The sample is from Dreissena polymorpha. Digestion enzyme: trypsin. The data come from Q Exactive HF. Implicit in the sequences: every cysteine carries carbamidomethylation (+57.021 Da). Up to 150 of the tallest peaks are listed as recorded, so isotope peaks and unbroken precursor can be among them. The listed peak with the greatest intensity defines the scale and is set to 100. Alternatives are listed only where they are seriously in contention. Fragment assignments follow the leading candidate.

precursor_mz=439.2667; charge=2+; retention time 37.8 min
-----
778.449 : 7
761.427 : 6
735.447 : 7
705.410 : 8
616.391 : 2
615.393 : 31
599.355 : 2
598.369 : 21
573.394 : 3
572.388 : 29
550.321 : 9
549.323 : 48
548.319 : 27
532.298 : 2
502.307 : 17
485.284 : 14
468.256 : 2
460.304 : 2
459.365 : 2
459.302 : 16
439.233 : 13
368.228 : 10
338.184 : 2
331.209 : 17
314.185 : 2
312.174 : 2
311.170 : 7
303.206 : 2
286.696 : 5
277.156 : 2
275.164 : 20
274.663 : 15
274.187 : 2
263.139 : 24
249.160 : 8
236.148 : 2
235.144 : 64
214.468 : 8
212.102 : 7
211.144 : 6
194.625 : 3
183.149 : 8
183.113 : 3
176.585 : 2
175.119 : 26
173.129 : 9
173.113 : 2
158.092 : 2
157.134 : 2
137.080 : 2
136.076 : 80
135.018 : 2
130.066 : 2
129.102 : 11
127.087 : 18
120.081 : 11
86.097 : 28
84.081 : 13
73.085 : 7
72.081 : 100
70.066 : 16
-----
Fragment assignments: none made
Likeliest peptide: no peptide assigned
Observed mass: 876.519 Da